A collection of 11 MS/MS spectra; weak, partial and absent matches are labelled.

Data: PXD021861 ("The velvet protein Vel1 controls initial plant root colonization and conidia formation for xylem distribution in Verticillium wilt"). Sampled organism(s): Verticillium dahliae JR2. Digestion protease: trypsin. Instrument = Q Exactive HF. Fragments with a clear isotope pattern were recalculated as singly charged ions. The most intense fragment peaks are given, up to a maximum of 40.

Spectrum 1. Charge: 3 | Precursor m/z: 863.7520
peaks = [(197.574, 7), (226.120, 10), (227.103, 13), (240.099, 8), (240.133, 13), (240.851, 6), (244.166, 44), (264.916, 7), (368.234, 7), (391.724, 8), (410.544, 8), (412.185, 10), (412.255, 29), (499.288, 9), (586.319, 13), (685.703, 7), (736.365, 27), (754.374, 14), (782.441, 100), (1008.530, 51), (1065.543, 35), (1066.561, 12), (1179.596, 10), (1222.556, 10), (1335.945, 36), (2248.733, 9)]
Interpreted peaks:
y2 +PK: 244.166
y4 +PA: 412.255
y5 +S: 499.288
y6 +S: 586.319
y8 +PV: 782.441
y8²⁺: 391.724
y10 +PE: 1008.530
y12 +NG: 1179.596
b7: 754.374
b2-H2O: 240.099
b7-H2O: 736.365
int APG: 226.120
int PE: 227.103
int PAA: 240.133
int PGAAN(deam): 412.185
Interpretation: EQEKPAAPGAAN(deam)GSTNGPEPVSSPAPK [0.85]; or EQEKPAAPGAANGSTN(deam)GPEPVSSPAPK [0.05]
Error: -0.5 ppm

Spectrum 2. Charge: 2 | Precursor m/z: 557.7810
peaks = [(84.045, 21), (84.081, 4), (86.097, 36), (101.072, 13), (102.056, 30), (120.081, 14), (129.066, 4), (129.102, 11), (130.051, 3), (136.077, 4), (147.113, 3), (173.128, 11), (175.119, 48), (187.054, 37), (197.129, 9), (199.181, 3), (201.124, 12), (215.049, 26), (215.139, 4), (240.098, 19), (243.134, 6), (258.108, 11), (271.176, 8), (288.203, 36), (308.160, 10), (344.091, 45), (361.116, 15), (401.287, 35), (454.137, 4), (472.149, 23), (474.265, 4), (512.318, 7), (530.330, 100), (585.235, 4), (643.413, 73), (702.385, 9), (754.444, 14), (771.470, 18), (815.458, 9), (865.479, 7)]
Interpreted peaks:
y1 +R: 175.119
y2 +I: 288.203
y3 +I: 401.287
y4 +E: 530.330
y5 +I: 643.413
y6 +Q: 771.470
b2 +C(pyrocam)A: 215.049
b3 +E: 344.091
b4 +Q: 472.149
b5 +I: 585.235
y2-NH3: 271.176
y4-H2O: 512.318
y6-NH3: 754.444
b4-H2O: 454.137
a2: 187.054
int IE-CO: 215.139
int EQ-H2O: 240.098
int IE: 243.134
int EQ: 258.108
immonium E-H2O: 84.045
immonium L/I: 86.097
immonium Q: 101.072
immonium E: 102.056
Interpretation: C(pyrocam)AEQIEIIR [0.75]; or another sequence or form [0.25]

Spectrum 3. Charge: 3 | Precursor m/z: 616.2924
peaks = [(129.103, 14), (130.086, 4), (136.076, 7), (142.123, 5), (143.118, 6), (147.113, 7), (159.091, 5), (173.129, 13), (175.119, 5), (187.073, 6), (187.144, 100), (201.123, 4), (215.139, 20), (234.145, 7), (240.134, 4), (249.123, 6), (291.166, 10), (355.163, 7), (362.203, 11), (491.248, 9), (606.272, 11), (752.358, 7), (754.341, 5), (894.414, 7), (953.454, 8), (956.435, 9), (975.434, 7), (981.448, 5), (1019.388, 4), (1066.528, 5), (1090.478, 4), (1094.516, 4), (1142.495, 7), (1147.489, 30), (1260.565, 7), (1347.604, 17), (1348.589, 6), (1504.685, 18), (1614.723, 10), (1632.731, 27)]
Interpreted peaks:
y1 +K: 147.113
y2 +S: 234.145
y3 +G: 291.166
y4 +A: 362.203
y5 +E: 491.248
y6 +D: 606.272
y9 +SLF: 953.454
y10 +D(na): 1090.478
y11 +G: 1147.489
y12 +I: 1260.565
y13 +S: 1347.604
y15²⁺ +GV: 752.358
y16 +E: 1632.731
b2 +TL: 215.139
b9: 894.414
b10 +S: 981.448
y1-H2O: 129.103
y1-NH3: 130.086
y16-H2O: 1614.723
a2: 187.144
int SI-CO: 173.129
int EG: 187.073
int SI: 201.123
Interpretation: TLEGVSIGDSLFDEAGSK + a sodium ion in place of a proton (+21.982 Da) (site open) [0.90]

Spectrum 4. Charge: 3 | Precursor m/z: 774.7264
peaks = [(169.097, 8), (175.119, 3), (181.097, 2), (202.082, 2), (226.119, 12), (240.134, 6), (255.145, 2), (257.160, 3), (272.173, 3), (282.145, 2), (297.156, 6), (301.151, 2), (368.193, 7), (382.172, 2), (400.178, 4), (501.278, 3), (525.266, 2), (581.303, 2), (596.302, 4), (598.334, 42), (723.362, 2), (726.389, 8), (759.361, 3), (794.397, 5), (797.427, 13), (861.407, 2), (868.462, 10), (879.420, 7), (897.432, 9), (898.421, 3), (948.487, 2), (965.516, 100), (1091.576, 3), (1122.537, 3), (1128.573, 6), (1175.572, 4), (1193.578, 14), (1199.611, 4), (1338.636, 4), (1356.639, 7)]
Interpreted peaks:
y1 +R: 175.119
y2 +P: 272.173
y5 +GAT: 501.278
y6 +P: 598.334
y7 +Q: 726.389
y8 +A: 797.427
y9 +A: 868.462
y10 +P: 965.516
y11 +Y: 1128.573
y12 +A: 1199.611
b5: 400.178
b10: 897.432
b12 +PQ: 1122.537
b13 +A: 1193.578
b14 +Y: 1356.639
y2-NH3: 255.145
y6-NH3: 581.303
y10-NH3: 948.487
b5-H2O: 382.172
b10-H2O: 879.420
b13-H2O: 1175.572
b14-H2O: 1338.636
int PA: 169.097
int PQ: 226.119
int PAA: 240.134
int PQA: 297.156
int PAAQ: 368.193
int PTTPQ: 525.266
int PTTPQA: 596.302
Interpretation: SSGPAPTPTTPQAYPAAQPGATPR selected as M+1 [0.99]

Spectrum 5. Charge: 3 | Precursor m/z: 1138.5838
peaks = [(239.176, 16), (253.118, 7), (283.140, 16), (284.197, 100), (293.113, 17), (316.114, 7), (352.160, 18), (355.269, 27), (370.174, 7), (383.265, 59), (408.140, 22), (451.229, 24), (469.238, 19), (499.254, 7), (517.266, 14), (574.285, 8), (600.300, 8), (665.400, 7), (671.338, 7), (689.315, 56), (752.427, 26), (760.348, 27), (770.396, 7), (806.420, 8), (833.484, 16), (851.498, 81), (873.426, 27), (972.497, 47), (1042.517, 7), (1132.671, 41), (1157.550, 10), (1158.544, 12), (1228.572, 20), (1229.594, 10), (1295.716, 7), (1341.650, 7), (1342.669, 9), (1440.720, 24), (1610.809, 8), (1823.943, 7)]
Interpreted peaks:
y2 +AY: 253.118
b3 +VAI: 284.197
b4 +V: 383.265
b7 +PNA: 665.400
b8 +S: 752.427
b9 +V: 851.498
b12 +PAL: 1132.671
b9-H2O: 833.484
a4: 355.269
int PNA: 283.140
int YE: 293.113
int EDA: 316.114
int PNAS: 370.174
int YED: 408.140
int PNASV: 469.238
int PALYE: 574.285
int PALYED: 689.315
Interpretation: VAIVPNASVPALYEDALVYETGSAITSSGALTAY [0.60]; or another sequence or form [0.40]

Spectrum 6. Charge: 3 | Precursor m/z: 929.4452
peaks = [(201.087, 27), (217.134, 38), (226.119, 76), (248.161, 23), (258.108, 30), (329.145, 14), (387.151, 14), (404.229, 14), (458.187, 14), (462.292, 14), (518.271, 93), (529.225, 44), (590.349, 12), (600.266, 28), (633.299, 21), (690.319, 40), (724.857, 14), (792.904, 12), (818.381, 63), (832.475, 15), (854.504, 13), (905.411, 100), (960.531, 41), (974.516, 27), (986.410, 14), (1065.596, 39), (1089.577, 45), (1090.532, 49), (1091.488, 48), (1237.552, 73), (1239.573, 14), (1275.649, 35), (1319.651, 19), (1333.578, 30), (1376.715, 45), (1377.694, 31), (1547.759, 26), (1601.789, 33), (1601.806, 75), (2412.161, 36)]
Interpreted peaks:
y2 +TK: 248.161
y4 +TL: 462.292
y5 +Q: 590.349
y7 +EL: 832.475
y8 +Q: 960.531
y9 +E: 1089.577
y10 +W: 1275.649
y11 +T: 1376.715
y13 +PQ: 1601.806
b2 +AE: 201.087
b4 +AD: 387.151
b5 +A: 458.187
b6 +A: 529.225
b7 +A: 600.266
b11: 986.410
y13-NH3²⁺: 792.904
int ADA: 258.108
int ADAA: 329.145
Interpretation: AEADAAADAAEPTPQTWEQELQTLTK selected as M+1 [0.99]

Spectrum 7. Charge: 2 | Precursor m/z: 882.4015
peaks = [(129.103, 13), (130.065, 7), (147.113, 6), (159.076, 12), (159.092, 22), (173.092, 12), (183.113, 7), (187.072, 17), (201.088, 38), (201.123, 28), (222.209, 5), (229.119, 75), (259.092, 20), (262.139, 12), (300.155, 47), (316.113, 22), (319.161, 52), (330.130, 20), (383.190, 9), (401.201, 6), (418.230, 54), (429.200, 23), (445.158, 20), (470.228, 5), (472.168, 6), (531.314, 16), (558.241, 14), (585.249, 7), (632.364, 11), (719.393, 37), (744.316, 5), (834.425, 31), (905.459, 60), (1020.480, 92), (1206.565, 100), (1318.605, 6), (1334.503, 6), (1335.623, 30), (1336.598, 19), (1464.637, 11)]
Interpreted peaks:
y1 +K: 147.113
y10: 1206.565
y11 +E: 1335.623
y12 +E: 1464.637
b3 +TTP: 300.155
b4 +E: 429.200
b5 +E: 558.241
y1-H2O: 129.103
y2-NH3: 201.123
a4: 401.201
Interpretation: TTPEEPRAEM(ox)EQMAK [0.30]; or TTPEEPRAEMEQM(ox)AK [0.30]; or another sequence or form [0.40]
Too few site-determining ions to place the modification firmly.

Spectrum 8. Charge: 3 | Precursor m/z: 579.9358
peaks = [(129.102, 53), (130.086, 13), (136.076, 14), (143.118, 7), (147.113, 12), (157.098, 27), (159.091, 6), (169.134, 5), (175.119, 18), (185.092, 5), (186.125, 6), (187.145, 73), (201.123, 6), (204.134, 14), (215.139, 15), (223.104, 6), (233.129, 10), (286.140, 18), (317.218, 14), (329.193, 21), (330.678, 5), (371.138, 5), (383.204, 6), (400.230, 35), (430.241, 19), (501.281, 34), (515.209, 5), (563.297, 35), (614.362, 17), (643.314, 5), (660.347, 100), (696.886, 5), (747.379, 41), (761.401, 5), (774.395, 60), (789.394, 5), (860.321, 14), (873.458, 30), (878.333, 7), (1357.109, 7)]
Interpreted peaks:
y1 +R: 175.119
y4 +GPA: 400.230
y5 +Y: 563.297
y6 +P: 660.347
y6²⁺: 330.678
y7 +S: 747.379
b9: 878.333
y4-NH3: 383.204
y6-NH3: 643.314
b6-H2O: 515.209
b9-H2O: 860.321
immonium Y: 136.076
Interpretation: TN(deam)GASTEESISPYGPAR [0.90]
Error: +0.1 ppm

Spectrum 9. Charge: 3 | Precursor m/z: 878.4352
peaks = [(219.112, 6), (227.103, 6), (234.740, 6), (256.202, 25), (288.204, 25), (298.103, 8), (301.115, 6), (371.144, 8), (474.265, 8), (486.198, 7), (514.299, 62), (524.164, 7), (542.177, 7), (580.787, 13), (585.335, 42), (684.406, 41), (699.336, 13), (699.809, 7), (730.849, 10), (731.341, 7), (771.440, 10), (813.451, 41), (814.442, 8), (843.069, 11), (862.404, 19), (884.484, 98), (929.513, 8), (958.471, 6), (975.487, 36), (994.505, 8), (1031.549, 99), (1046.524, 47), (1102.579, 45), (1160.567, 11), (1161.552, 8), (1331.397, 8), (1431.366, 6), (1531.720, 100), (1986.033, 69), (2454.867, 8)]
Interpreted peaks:
y2 +LR: 288.204
y4 +PE: 514.299
y5 +A: 585.335
y6 +V: 684.406
y7 +E: 813.451
y8 +A: 884.484
y9 +F: 1031.549
y10 +A: 1102.579
b5: 699.336
b6 +Y: 862.404
b7 +L: 975.487
b8 +A: 1046.524
b9 +N: 1160.567
b9²⁺: 580.787
b12²⁺ +ADN: 730.849
b13 +A: 1531.720
a2: 256.202
int AF: 219.112
int PE: 227.103
int NAD: 301.115
Interpretation: (cam)-LLYHDYLANADNAAFAEVAPELR [0.30]; or LLYH(cam)DYLANADNAAFAEVAPELR [0.30]; or LLYHD(cam)YLANADNAAFAEVAPELR [0.05]; or another sequence or form [0.35]
Too few site-determining ions to place the modification firmly.

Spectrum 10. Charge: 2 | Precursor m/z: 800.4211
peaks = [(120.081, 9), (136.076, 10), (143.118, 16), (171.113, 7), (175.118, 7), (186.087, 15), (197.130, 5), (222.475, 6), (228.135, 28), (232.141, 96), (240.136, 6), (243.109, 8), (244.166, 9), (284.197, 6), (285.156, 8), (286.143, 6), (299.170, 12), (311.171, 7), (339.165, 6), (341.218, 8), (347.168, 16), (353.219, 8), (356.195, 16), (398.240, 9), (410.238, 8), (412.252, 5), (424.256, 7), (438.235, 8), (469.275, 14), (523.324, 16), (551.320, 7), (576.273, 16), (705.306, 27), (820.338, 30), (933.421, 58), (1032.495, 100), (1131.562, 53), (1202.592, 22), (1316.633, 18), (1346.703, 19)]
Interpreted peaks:
y1 +R: 175.118
y2 +G: 232.141
y3 +N(deam): 347.168
y6 +SAA: 576.273
y7 +E: 705.306
y8 +D: 820.338
y9 +I: 933.421
y10 +V: 1032.495
y11 +V: 1131.562
y12 +A: 1202.592
y13 +N: 1316.633
b2 +GL: 171.113
b3 +L: 284.197
b4 +N: 398.240
b5 +A: 469.275
b6-NH3: 551.320
a2: 143.118
int NA: 186.087
int LN: 228.135
int NAV: 285.156
int LNA: 299.170
int LLN: 341.218
int LLNA: 412.252
Interpretation: GLLNAVVIDESAAN(deam)GR [0.99]
Error: +0.8 ppm

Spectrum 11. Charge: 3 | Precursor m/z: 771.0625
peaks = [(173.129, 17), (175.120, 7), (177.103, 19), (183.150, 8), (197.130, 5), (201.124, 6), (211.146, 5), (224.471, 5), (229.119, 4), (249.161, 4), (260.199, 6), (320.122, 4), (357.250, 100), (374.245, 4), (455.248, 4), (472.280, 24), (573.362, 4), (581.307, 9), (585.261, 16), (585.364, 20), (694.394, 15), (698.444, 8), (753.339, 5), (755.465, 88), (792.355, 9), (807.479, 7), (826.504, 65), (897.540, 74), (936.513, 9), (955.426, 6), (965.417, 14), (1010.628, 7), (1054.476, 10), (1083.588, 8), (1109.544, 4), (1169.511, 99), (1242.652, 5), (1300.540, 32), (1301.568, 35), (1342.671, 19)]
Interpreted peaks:
y2 +LK: 260.199
y3 +P: 357.250
y4 +D: 472.280
y5 +L: 585.364
y6 +I: 698.444
y7 +G: 755.465
y8 +A: 826.504
y9 +A: 897.540
y10 +I: 1010.628
b3 +GFD: 320.122
b8: 792.355
b9 +Y: 955.426
b10 +V: 1054.476
b11 +D: 1169.511
b11²⁺: 585.261
b12 +M: 1300.540
y4-NH3: 455.248
a2: 177.103
int PL-CO: 183.150
int LD-CO: 201.124
int PL: 211.146
int LD: 229.119
Interpretation: GFDSAKGEYVDMIAAGILDPLK selected as M+1 [0.99]